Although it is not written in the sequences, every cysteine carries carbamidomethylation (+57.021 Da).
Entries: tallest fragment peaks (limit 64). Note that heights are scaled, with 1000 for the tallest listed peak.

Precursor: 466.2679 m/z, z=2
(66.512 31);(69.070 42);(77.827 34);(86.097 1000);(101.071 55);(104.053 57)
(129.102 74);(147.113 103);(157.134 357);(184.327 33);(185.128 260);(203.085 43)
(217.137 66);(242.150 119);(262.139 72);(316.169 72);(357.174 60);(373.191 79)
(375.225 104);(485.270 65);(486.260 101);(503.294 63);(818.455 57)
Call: IAMIQLDK
P(correct): 0.99
Chemical formula: C41H74N10O12S; Matched intensity: 89%; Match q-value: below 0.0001; Source protein: DNA polymerase I (polA, P59199); Position in protein: 807-814
Ion assignments:
(66.512 31) unassigned;(69.070 42) unassigned;(77.827 34) unassigned;(86.097 1000) L/I immonium;(101.071 55) Q immonium;(104.053 57) M immonium
(129.102 74) y1-H2O;(147.113 103) y1;(157.134 357) a2;(184.327 33) unassigned;(185.128 260) b2;(203.085 43) int AM
(217.137 66) unassigned;(242.150 119) int IQ;(262.139 72) y2;(316.169 72) b3;(357.174 60) unassigned;(373.191 79) int MIQ
(375.225 104) y3;(485.270 65) y4-H2O;(486.260 101) y4-NH3;(503.294 63) unassigned;(818.455 57) y7

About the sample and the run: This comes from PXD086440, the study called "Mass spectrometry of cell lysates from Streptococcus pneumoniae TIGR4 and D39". Organisms in this study: Streptococcus pneumoniae TIGR4 and Streptococcus pneumoniae D39. The sample: strain: D39; genotype: wild type; material: cell lysate; extract: size-exclusion fractions 4-5, >10 kDa, SDS-PAGE band. Proteolytic enzyme: trypsin. Run on Q Exactive HF.